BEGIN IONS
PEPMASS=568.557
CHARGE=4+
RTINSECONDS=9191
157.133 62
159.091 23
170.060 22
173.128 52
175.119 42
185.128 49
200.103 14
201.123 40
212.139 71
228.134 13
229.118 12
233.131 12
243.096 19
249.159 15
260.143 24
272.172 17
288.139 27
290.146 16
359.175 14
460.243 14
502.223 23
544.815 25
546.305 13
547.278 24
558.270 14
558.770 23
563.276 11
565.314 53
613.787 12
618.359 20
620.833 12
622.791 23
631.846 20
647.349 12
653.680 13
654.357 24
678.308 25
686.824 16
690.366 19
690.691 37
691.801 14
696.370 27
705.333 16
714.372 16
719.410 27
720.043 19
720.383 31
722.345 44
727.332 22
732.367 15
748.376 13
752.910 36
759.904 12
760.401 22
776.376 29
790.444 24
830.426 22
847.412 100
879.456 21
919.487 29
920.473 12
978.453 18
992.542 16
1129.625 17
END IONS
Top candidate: LAQNMLDKVEPLEATSLKDR (near certain)
Cleavages seen: 11 of 19; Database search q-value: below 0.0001; Measured neutral mass: 2270.199 Da
Fragment assignments: 175.119 y1, 290.146 y2, 618.359 y5, 719.410 y6, 790.444 y7, 919.487 y8, 460.243 y8(2+), 1129.625 y10, 565.314 y10(2+), 653.680 y17(3+), 696.370 y18(3+), 720.043 y19(3+), 185.128 b2, 558.270 b5, 620.833 y11-H2O(2+), 157.133 a2, 359.175 int. NML, 720.383 y19(3+) M+1

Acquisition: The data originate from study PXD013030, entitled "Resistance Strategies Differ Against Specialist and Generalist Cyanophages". Digestion of the proteins employed trypsin. Instrument: Q Exactive (fragmentation by HCD).